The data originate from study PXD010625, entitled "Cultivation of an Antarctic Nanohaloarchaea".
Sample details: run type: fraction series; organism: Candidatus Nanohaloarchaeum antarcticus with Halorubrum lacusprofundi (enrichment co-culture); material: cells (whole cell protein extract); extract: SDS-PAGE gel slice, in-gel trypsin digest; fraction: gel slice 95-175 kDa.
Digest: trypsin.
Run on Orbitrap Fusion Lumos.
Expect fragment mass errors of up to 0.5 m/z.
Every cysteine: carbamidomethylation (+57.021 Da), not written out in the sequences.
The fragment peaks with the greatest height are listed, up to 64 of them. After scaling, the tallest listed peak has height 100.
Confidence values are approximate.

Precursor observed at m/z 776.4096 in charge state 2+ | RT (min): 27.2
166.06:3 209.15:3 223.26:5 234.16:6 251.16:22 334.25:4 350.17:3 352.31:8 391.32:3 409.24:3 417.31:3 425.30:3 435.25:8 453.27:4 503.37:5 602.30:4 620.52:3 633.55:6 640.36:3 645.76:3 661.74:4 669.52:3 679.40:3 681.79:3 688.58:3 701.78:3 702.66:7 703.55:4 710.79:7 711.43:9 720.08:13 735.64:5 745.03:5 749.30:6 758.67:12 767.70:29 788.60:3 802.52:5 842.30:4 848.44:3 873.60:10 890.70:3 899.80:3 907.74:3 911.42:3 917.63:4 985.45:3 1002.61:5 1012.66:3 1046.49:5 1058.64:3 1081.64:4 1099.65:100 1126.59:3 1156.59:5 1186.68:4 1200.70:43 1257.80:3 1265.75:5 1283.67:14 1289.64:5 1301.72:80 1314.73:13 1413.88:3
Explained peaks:
503.37	y4
802.52	y7 +VAE
873.60	y8 +A
1002.61	y9 +E
1099.65	y10 +P
1200.70	y11 +T
1301.72	y12 +T
720.08	y13++ +H
251.16	b2 +LH
352.31	b3 +T
453.27	b4 +T
679.40	b6 +PE
1081.64	y10-H2O
1283.67	y12-H2O
334.25	b3-H2O
435.25	b4-H2O
223.26	a2
425.30	a4
767.70	prec-H2O++
Best match: LHTTPEAVAELNTR
How sure: 0.99
Calculated monoisotopic mass: 1550.8053 Da
Explained intensity: 65%
Bonds covered: 8 of 13
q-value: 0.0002
Precursor neutral mass: 1550.805 Da
Order taken from the database: V8-E10, L11-R14